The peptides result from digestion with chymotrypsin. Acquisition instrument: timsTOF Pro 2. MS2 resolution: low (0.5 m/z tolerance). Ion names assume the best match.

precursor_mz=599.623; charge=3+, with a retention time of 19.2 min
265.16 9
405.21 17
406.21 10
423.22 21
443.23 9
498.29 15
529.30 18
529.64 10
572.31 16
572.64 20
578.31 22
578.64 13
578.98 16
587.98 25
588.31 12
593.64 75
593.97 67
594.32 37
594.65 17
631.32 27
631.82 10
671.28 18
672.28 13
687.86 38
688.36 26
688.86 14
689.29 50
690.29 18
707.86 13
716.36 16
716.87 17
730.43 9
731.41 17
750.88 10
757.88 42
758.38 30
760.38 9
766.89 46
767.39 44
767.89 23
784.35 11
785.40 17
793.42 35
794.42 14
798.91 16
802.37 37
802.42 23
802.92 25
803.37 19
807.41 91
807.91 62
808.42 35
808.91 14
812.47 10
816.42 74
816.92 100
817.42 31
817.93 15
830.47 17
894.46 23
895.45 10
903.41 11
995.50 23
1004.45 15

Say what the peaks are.
265.16 [y2 +VM[+15.9949]] | 423.22 [y4 +GT] | 793.42 [y7 +KEL] | 894.46 [y8 +T] | 995.50 [y9 +T] | 498.29 [y9^2] | 588.31 [b6] | 689.29 [b7 +T] | 802.37 [b8 +I] | 903.41 [b9 +T] | 1004.45 [b10 +T] | 631.32 [b12^2 +KE] | 687.86 [b13^2 +L] | 716.36 [b14^2 +G] | 766.89 [b15^2 +T] | 816.42 [b16^2 +V] | 405.21 [y4-H2O] | 671.28 [b7-H2O] | 784.35 [b8-H2O] | 443.23 [b9-H2O^2] | 757.88 [b15-H2O^2] | 807.41 [b16-H2O^2] | 593.64 [precursor-H2O^3] | 690.29 [b7+i] | 794.42 [y7+i] | 895.45 [y8+i]

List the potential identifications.
* DKDGDGTITTKELGTVM[+15.9949] (prob. 0.99)

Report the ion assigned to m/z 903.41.
m/z 903.41 is identified as b9, representing the first 9 residues (DKDGDGTIT), charge 1+.